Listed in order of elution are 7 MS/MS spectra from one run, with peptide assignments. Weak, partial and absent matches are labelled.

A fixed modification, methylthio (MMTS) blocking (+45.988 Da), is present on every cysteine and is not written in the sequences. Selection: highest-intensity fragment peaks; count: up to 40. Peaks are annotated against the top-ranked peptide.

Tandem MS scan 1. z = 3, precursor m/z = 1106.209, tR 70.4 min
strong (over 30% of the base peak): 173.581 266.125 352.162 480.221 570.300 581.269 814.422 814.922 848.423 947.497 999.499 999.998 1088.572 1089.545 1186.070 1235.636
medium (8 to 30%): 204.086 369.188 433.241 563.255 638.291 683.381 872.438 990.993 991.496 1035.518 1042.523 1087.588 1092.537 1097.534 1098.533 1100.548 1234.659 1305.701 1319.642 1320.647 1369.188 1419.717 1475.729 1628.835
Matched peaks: y4 (433.241); y5 +H (570.300); y6 +I (683.381); y9 +YQL (1087.588); y10 +F (1234.659); y11 +A (1305.701); y14^2+ +GQH (814.422); y18^2+ (999.499); y20^2+ +GE (1092.537); b3 +VDH (352.162); b4 +Q (480.221); b5 +T (581.269); b6 +G (638.291); b8 +PI (848.423); b9 +V (947.497); b12 +WGE (1319.642); b5-18 (563.255); internal HQ (266.125); y14^2+ isotope (814.922); y18^2+ isotope (999.998); b12 isotope (1320.647)
Shortlist:
1. VDHQTGPIVWGEPGTN[+0.9840]GQHAFYQLIHQGTK - 90%
2. VDHQTGPIVWGEPGTNGQ[+0.9840]HAFYQLIHQGTK - 5%

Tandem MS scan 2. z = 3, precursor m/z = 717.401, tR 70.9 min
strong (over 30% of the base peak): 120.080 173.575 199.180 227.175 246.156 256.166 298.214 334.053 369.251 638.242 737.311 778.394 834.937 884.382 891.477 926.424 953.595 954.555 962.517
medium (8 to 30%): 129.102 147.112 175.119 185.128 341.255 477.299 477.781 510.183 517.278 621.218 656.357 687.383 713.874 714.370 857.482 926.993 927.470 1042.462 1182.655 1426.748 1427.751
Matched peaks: y1 +K (147.112); y9 (953.595); y9^2+ (477.299); y12 +GGN[+0.9840] (1182.655); y13^2+ +E (656.357); y14 +D (1426.748); y14^2+ (713.874); y15^2+ +E (778.394); y16^2+ +L (834.937); y17^2+ +L (891.477); y18^2+ +A (926.993); y19^2+ +A (962.517); b2 +LL (227.175); b3 +A (298.214); b4 +A (369.251); y1-18 (129.102); a2 (199.180); a4 (341.255); internal LA (185.128); internal LAA (256.166); y14^2+ isotope (714.370); y14 isotope (1427.751)
Shortlist:
1. LLAALLEDEGGN[+0.9840]GRPLLQAAK - 90%

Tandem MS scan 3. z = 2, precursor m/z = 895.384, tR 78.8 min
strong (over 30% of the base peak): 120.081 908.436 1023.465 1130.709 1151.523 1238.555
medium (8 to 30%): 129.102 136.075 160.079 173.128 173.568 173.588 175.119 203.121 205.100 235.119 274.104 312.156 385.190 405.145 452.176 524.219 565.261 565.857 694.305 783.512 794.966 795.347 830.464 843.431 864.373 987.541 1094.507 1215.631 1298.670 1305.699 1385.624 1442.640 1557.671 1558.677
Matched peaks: y1 +R (175.119); y3 +CQ (452.176); y4 +I (565.261); y5 +E (694.305); y6 +T (795.347); y7 +L (908.436); y8 +D (1023.465); y9 +A (1094.507); y10 +G (1151.523); y11 +S (1238.555); y12 +F (1385.624); y13 +G (1442.640); y14 +N[+0.9840] (1557.671); b4 (405.145); a2 (205.100); internal TN[+0.9840]G (274.104); immonium F (120.081); y14 isotope (1558.677)
Shortlist:
1. MTN[+0.9840]GFSGADLTEICQR - 99%

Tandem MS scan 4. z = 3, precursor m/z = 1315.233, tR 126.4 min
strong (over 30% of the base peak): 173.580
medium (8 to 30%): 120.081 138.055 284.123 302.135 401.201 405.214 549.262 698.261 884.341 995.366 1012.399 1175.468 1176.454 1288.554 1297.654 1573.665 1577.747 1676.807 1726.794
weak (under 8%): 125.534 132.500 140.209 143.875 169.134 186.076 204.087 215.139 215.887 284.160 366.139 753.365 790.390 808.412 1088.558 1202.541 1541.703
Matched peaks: y4 (405.214); y6 +GS (549.262); y7 +C (698.261); y8 +W (884.341); y9 +Q (1012.399); y10 +Y (1175.468); y11 +I (1288.554); y14 +GNN (1573.665); b3 +ATE (302.135); b4 +V (401.201); y9-17 (995.366); b3-18 (284.123); internal PVS (284.160); immonium F (120.081)
Shortlist:
1. ATEVPVSWDSFNNGDCFILDLGNNIYQWCGSGSNK as its M+1 isotope - 60%
2. ATEVPVSWDSFNN[+0.9840]GDCFILDLGNNIYQWCGSGSNK - 20%
3. other - 20%

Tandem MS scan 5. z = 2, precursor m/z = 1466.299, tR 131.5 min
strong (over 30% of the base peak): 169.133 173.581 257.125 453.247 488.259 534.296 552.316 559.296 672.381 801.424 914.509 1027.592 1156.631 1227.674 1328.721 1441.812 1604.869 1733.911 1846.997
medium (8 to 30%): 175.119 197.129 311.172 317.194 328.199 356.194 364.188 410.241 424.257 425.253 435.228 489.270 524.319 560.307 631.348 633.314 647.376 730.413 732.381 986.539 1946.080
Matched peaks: none made
Shortlist: not identified

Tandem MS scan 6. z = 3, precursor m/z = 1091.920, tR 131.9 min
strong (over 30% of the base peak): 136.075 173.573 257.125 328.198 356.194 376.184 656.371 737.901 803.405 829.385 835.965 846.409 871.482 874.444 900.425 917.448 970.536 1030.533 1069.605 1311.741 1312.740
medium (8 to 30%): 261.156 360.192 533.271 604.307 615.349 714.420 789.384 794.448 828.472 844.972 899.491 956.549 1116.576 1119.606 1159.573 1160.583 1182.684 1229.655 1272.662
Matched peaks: y2 +NK (261.156); y3 +D (376.184); y4 +R[+0.9840] (533.271); y5 +A (604.307); y7 +NA (789.384); y8 +G (846.409); y9 +A (917.448); y10 +L (1030.533); y11 +E (1159.573); y12 +L (1272.662); b5 (356.194); b9 (828.472); b10 +A (899.491); b11 +A (970.536); b12 +V (1069.605); b13 +L (1182.684); b14 +E (1311.741); y8-17 (829.385); y9-17 (900.425); a5 (328.198); internal NAA (257.125); internal PVY (360.192); internal PVYLAA (615.349); immonium Y (136.075); y11 isotope (1160.583); b14 isotope (1312.740)
Shortlist:
1. VGAGAPVYLAAVLEYLTAEILELAGNAAR[+0.9840]DNK - 90%

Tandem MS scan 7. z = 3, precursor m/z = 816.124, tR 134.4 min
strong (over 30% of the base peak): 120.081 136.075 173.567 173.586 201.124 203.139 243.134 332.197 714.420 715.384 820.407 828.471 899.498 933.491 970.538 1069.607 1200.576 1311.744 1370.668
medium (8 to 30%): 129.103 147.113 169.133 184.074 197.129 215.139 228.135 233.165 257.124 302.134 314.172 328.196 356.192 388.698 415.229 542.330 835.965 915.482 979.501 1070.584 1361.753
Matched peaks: y2 +LA (203.139); b3 +VGA (228.135); b5 +GA (356.192); b8 +PVY (715.384); b9 +L (828.471); b10 +A (899.498); b11 +A (970.538); b12 +V (1069.607); b14 +LE (1311.744); y3-18 (314.172); a2 (129.103); a5 (328.196); internal GAGA (257.124); internal TAE (302.134); immonium Y (136.075)
Shortlist:
1. VGAGAPVYLAAVLEYLTAEILELA - 90%

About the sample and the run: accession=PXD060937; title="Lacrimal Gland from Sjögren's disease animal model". Species of origin: Mus musculus. The study compares the lacrimal gland proteome of a mouse model of Sjögren's disease and aqueous-deficient dry eye with wild-type control mice. Lacrimal glands from 38-week-old male NOD-derived NOR/LtJ mice and age- and sex-matched BALB/c controls were analysed by label-free quantitative proteomics. Sample details: material: lacrimal gland; strain: NOR/LtJ (NOD-derived); health: Sjögren's disease model (dry eye); time: 38 weeks of age; extract: urea lysate, S-Trap tryptic digest. The peptides result from digestion with trypsin. Acquisition: HCD on Orbitrap Fusion ETD.